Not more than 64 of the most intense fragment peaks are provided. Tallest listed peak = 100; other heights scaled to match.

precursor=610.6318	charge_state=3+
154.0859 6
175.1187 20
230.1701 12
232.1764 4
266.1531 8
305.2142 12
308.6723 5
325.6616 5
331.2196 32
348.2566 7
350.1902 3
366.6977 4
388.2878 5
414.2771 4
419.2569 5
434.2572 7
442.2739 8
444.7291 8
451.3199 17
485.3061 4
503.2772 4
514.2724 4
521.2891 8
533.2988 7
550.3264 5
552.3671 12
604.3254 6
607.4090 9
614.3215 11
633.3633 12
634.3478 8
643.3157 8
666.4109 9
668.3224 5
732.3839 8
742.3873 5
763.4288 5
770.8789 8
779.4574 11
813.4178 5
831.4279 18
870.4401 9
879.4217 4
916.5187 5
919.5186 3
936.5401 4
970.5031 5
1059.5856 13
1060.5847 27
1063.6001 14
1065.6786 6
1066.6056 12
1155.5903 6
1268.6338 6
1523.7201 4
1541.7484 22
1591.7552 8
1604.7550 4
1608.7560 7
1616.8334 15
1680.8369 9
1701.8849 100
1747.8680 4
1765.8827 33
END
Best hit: [TMTpro]-ESM[Oxidation]QM[Oxidation]QVEAERR (prob. 99%)
Theoretical neutral mass: 1828.8732 Da | Precursor error: +0.2 ppm | Matched intensity: 22% | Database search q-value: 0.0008 | Protein match: Stomatin-like protein 2, mitochondrial (Stoml2, Q99JB2) | Residues: 188-199 | Stretches of unproven order: Q4-E8, A9-E10
Annotation: y1 at 175.1187, y4^2 at 266.1531, intact tag at 305.2142, y2 at 331.2196, b1 at 434.2572, b2-18 at 503.2772, y4-17 at 514.2724, b2 at 521.2891, b3-64 at 604.3254, y5-17 at 643.3157, b3 at 668.3224, b4-64 at 732.3839, y6-17 at 742.3873, y7-17 at 870.4401, b5-64 at 879.4217, y8-64 at 970.5031

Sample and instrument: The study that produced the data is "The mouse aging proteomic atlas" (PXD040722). Sample organism: Mus musculus. The sample: strain: C57BL/6J; genotype: wild type; mixed in run: ages 6, 15, 24 and 30 months. Enzyme used for proteolysis: trypsin. The instrument used was Orbitrap Fusion Lumos.